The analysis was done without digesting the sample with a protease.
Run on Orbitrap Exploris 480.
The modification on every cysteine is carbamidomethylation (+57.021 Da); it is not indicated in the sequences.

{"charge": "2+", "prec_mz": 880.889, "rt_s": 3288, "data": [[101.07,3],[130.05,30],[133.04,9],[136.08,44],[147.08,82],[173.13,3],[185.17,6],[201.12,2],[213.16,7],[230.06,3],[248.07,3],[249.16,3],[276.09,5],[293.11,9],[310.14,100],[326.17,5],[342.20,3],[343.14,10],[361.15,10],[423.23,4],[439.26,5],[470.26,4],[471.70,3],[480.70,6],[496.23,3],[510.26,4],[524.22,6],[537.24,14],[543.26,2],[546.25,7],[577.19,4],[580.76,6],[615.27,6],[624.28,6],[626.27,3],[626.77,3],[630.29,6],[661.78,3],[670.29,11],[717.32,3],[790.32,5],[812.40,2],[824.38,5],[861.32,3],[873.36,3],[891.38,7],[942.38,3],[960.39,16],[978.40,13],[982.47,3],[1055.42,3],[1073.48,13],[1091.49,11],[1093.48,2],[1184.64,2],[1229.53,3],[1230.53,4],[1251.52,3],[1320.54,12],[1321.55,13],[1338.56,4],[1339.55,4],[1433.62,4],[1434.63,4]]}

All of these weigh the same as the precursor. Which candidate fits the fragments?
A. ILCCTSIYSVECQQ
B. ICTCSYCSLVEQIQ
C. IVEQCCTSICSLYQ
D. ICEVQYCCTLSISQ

Selected: C, IVEQCCTSICSLYQ. In terms of matched b and y ions, the counts are 1 for A, 1 for B, 15 for C and 2 for D.

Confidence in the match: 0.99
Fragment assignments:
imm Q 101.07
y1-NH3 130.05
imm C(cam) 133.04
imm Y 136.08
y1 147.08
internal-SI-CO 173.13
a2 185.17
internal-SI 201.12
b2 213.16
internal-CS-H2O 230.06
internal-CS 248.07
y2-NH3 293.11
y2 310.14
b3 342.20
internal-SIC-H2O 343.14
internal-SIC 361.15
y3 423.23
b4 470.26
y4 510.26
internal-CSLY 524.22
b5 630.29
y5 670.29
b6 790.32
b7-H2O 873.36
b7 891.38
b8-H2O 960.39
b8 978.40
b9-H2O 1073.48
b9 1091.49
b10 1251.52
b11-H2O 1320.54
b11-H2O+i 1321.55
b11 1338.56
b11+i 1339.55
b12-H2O 1433.62
b12-H2O+i 1434.63